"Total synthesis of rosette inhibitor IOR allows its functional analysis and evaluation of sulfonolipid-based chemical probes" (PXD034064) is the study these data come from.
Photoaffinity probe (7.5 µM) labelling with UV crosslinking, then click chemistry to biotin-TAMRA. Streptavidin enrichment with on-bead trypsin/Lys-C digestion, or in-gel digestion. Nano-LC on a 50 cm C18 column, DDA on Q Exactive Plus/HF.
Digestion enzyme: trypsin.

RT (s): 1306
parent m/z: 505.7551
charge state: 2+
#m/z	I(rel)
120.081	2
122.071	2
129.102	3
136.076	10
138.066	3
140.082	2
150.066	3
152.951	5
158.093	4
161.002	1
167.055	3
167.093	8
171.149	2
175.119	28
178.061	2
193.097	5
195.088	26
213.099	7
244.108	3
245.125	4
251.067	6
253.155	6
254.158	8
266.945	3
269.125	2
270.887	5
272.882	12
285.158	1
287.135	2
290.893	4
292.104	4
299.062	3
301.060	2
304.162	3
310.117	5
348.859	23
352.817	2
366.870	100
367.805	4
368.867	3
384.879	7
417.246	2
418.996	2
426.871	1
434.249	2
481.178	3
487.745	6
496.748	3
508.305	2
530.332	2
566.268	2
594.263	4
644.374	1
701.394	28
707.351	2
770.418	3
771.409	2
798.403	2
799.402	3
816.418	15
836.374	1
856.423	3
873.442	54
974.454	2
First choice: HGN[Deamidated]GNLIER
Reliability: 99%
Elemental formula: C41H67N15O15; Precursor mass error: +1.5 ppm; Cleavages seen: 8 of 8; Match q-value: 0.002; Measured neutral mass: 1009.496 Da
Peaks accounted for: 175.119: y1, 304.162: y2, 417.246: y3, 530.332: y4, 644.374: y5, 701.394: y6, 816.418: y7, 873.442: y8, 195.088: b2, 310.117: b3, 481.178: b5, 594.263: b6, 707.351: b7, 158.093: y1-17, 287.135: y2-17, 798.403: y7-18, 799.402: y7-17, 856.423: y8-17, 292.104: b3-18, 167.093: a2, 566.268: a6, 496.748: precursor-18^2, 285.158: int GNL